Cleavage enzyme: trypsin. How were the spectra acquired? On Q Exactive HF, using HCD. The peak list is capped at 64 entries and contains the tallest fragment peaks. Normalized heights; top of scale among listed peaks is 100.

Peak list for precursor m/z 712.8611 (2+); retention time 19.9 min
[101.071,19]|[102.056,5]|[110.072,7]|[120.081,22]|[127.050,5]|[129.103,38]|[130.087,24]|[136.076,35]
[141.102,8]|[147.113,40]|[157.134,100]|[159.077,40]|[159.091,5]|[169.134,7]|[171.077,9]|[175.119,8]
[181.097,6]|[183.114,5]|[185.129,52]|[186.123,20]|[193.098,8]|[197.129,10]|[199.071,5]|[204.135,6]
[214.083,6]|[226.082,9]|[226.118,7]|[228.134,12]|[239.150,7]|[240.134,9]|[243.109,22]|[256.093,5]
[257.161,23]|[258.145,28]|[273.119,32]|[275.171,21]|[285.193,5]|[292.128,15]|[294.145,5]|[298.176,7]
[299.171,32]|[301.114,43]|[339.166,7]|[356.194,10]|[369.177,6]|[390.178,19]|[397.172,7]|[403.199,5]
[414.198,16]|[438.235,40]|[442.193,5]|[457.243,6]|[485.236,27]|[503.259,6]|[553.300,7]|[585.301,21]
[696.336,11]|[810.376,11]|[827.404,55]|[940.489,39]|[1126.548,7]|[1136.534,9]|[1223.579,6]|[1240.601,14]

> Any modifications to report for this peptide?
Yes, record carbamidomethylation on E4.

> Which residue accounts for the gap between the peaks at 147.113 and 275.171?
The peaks are 128.058 apart, matching glutamine (Q) with residue mass 128.059.

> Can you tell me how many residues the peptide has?
The peptide is 11 residues long.

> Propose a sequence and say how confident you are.
ALNE(cam)INQFYQK (fairly confident)

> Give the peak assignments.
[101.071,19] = imm. Q|[102.056,5] = unassigned|[110.072,7] = unassigned|[120.081,22] = imm. F|[127.050,5] = unassigned|[129.103,38] = y1-H2O|[130.087,24] = y1-NH3|[136.076,35] = imm. Y
[141.102,8] = unassigned|[147.113,40] = y1|[157.134,100] = a2|[159.077,40] = unassigned|[159.091,5] = unassigned|[169.134,7] = unassigned|[171.077,9] = unassigned|[175.119,8] = unassigned
[181.097,6] = unassigned|[183.114,5] = unassigned|[185.129,52] = b2|[186.123,20] = unassigned|[193.098,8] = unassigned|[197.129,10] = unassigned|[199.071,5] = unassigned|[204.135,6] = unassigned
[214.083,6] = unassigned|[226.082,9] = unassigned|[226.118,7] = unassigned|[228.134,12] = int. LN|[239.150,7] = unassigned|[240.134,9] = unassigned|[243.109,22] = int. NQ|[256.093,5] = unassigned
[257.161,23] = y2-H2O|[258.145,28] = y2-NH3|[273.119,32] = int. NE(cam)-CO|[275.171,21] = y2|[285.193,5] = unassigned|[292.128,15] = int. YQ|[294.145,5] = unassigned|[298.176,7] = unassigned
[299.171,32] = b3|[301.114,43] = int. NE(cam)|[339.166,7] = unassigned|[356.194,10] = int. INQ|[369.177,6] = unassigned|[390.178,19] = int. NQF|[397.172,7] = unassigned|[403.199,5] = unassigned
[414.198,16] = int. LNE(cam)|[438.235,40] = y3|[442.193,5] = unassigned|[457.243,6] = a4|[485.236,27] = b4|[503.259,6] = int. INQF|[553.300,7] = unassigned|[585.301,21] = y4
[696.336,11] = y5-NH3|[810.376,11] = y6-NH3|[827.404,55] = y6|[940.489,39] = y7|[1126.548,7] = y8|[1136.534,9] = unassigned|[1223.579,6] = y9-NH3|[1240.601,14] = y9

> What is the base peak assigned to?
The m/z 157.134 peak is a2, meaning the first 2 residues (AL), charge 1+, minus CO.

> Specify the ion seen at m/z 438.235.
m/z 438.235, ion y3, the last 3 residues (YQK), charge 1+.